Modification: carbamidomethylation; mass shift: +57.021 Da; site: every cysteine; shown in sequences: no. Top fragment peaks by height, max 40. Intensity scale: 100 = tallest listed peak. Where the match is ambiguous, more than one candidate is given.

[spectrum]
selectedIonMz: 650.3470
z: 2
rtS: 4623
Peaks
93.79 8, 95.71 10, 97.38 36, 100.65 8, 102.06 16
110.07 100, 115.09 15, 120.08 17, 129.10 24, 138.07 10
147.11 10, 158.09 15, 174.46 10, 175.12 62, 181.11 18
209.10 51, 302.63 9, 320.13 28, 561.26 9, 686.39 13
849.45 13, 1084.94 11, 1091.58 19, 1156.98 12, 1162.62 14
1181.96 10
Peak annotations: y1 +R = 175.12; y8 = 686.39; y9 +Y = 849.45; y11 +EL = 1091.58; y12 +A = 1162.62; b2 +HA = 209.10; y1-NH3 = 158.09; b3-H2O = 320.13; a2 = 181.11; E immonium = 102.06; H immonium = 110.07
Peptide matches:
#1 HAELYGAVAAAAR [90%]
Modified residues: none | Chemical formula: C57H90N18O17 | Precursor mass error: +4.9 ppm | Intensity explained: 64% | Bond coverage: 5 of 12 | Precursor neutral mass: 1298.679 Da

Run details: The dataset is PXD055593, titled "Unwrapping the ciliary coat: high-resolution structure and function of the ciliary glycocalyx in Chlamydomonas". Organism(s): Chlamydomonas reinhardtii. Sample conditions: strain: M32; genotype: wild type; material: isolated cilia. Peptides were generated by digestion with trypsin. How were the spectra acquired? On Q Exactive HF, using HCD.